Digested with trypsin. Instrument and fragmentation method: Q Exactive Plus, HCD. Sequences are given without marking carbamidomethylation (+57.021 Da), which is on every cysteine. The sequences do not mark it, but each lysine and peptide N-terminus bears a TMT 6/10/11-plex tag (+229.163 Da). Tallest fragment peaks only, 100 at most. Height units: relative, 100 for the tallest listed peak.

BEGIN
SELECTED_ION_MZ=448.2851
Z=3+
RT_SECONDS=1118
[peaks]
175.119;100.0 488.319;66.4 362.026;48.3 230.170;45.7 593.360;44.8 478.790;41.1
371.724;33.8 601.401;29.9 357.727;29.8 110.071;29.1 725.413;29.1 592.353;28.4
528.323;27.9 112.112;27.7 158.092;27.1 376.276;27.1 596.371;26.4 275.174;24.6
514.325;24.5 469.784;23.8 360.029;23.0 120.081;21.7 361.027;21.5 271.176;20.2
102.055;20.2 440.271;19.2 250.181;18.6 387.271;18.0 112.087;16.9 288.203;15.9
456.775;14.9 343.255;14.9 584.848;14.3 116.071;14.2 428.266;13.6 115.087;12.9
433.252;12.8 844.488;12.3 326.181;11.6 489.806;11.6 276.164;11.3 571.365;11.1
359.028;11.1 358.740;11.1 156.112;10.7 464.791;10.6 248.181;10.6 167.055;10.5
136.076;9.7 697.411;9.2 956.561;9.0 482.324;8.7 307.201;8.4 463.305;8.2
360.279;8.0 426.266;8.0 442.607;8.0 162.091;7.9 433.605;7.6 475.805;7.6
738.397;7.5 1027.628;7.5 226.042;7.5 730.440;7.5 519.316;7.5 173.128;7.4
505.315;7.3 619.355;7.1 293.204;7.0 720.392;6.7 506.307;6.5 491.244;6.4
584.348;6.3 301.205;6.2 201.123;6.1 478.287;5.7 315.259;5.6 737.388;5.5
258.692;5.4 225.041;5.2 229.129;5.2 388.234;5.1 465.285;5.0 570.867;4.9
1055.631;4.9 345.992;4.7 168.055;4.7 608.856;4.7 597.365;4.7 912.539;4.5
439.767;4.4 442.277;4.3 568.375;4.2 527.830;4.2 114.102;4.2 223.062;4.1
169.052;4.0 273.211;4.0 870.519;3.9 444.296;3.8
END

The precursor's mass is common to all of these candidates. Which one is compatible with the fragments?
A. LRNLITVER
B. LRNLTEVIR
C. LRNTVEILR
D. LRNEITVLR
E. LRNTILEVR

(D)
How many b and y ions match? 6 for A, 12 for B, 10 for C, 16 for D and 7 for E.

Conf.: very strong
Fragment matches:
  102.055 imm E
  112.087 imm R-17
  158.092 y1-17
  175.119 y1
  230.170 cleaved tag
  250.181 b2^2+
  271.176 y2-17
  288.203 y2
  301.205 y5^2+
  307.201 b3^2+
  315.259 a1
  343.255 b1
  371.724 b4^2+
  387.271 y3
  428.266 b5^2+
  442.277 precursor-18^3+
  442.607 precursor-17^3+
  469.784 b6-18^2+
  478.790 b6^2+
  482.324 b2-17
  488.319 y4
  519.316 b7-18^2+
  528.323 b7^2+
  596.371 b3-17
  601.401 y5
  725.413 b4-17
  730.440 y6
  844.488 y7
  1055.631 b7